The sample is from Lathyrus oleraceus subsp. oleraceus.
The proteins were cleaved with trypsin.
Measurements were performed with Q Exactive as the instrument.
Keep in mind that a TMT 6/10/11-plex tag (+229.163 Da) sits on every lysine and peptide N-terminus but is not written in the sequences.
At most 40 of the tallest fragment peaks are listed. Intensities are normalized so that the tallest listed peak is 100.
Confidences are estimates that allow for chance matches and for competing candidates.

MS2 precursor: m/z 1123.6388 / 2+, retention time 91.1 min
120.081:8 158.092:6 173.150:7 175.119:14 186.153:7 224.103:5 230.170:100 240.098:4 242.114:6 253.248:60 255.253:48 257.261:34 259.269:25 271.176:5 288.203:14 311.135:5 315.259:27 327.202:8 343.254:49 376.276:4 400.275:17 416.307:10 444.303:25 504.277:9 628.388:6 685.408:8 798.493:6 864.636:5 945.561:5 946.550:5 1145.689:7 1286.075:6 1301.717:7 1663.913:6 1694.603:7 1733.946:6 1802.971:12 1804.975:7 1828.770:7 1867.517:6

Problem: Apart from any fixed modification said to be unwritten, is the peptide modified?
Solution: No.

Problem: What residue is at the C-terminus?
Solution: Arginine (R)

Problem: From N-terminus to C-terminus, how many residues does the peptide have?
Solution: 18 residues.

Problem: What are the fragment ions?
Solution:
175.12 → y1 +R
288.20 → y2 +I
504.28 → y4 +SE
1301.72 → y11
1802.97 → y16
343.25 → b1 +L
444.30 → b2 +T
628.39 → b4 +PS
685.41 → b5 +G
798.49 → b6 +L
945.56 → b7 +F
158.09 → y1-NH3
271.18 → y2-NH3
315.26 → a1
416.31 → a2
224.10 → int(PSG-H2O)
242.11 → int(PSG)
120.08 → imm(F)
230.17 → intact tag

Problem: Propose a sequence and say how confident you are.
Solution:
- LTPSGLFLSVLQQESEIR: 99%

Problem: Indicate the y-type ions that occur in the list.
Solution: y1, y2, y4, y11 and y16.

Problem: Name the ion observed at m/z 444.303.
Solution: The ion b2 accounts for m/z 444.303: the first 2 residues (LT), charge 1+.

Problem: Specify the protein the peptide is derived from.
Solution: ARM repeat superfamily protein (KIW84_075582, A0A9D4VX26, Pisum sativum), residues 404 to 421.